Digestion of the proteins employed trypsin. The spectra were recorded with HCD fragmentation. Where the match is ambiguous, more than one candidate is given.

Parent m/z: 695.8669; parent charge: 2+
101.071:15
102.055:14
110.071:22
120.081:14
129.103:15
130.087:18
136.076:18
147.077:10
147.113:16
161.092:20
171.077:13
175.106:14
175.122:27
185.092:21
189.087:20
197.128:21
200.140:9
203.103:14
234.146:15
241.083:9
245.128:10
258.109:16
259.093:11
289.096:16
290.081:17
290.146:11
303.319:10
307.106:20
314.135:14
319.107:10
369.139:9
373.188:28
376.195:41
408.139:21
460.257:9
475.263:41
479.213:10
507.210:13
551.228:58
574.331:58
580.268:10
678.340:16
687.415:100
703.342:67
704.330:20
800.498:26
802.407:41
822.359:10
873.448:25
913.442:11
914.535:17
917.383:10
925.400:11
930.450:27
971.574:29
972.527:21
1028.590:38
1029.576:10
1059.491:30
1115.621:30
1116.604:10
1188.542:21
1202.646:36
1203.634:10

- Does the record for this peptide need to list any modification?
  No, none.

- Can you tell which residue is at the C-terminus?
  It is arginine (R).

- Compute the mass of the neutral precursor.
  Neutral mass: 1389.719 Da; formula: (m/z − 1.00728) × 2.

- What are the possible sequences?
  1) TSSSGGNIIVVSNR 0.99

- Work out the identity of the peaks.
  175.122 is y1; 376.195 is y3; 475.263 is y4; 574.331 is y5; 687.415 is y6; 800.498 is y7; 914.535 is y8; 971.574 is y9; 1028.590 is y10; 1115.621 is y11; 1202.646 is y12; 189.087 is b2; 704.330 is b8; 171.077 is b2-H2O; 258.109 is b3-H2O; 161.092 is a2

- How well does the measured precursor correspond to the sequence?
  The theoretical value, m/z 695.8679, yields a relative error of -1.4 ppm.